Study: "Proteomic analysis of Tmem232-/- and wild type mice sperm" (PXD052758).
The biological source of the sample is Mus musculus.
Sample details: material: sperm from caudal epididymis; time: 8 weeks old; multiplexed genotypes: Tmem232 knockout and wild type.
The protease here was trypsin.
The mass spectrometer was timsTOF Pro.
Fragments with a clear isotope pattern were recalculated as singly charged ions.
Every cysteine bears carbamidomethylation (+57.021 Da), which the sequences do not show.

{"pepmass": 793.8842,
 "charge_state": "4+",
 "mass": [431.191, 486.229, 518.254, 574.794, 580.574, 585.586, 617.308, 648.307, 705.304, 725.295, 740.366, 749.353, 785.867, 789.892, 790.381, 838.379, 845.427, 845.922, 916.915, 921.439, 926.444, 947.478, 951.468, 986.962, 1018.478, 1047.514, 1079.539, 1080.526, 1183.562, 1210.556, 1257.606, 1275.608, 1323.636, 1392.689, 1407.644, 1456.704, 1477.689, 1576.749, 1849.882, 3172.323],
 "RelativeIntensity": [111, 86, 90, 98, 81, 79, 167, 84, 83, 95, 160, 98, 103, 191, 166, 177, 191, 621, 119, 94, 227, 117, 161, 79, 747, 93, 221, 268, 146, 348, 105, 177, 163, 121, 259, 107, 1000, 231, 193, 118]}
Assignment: DVMQNHLLQMLCLVAMEKPATTGSDDVR
Probability correct: 99%
Chemical formula: C132H222N38O44S4
Precursor mass error: -3.4 ppm
Explained intensity: 67%
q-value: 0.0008
From protein: Glucose-6-phosphate 1-dehydrogenase X (G6pdx, Q00612)
Location: 258-285
Organism: Mus musculus
Observed mass: 3171.508 Da
Residues the ladder does not order: D1-V2, M3-H6, A15-M16, E17-K18, A20-T21, G23-D25, D26-R28
Peaks accounted for: y14 (1477.689), y10 (1018.478), b10 (1210.556), y15 (1576.749), b9 (1079.539), y17 (1849.882), y16^2 (845.427), b13-18^2 (789.892), b7 (838.379), y12 (1275.608), y17^3 (617.308), b13-17^2 (790.381), b11 (1323.636), b8 (951.468), y26^4 (740.366), b25^2 (1392.689), y17-17^2 (916.915), y12-18 (1257.606), y7 (749.353), b6 (725.295), y9 (921.439), y19^2 (1047.514), y4-18 (486.229), y6 (648.307)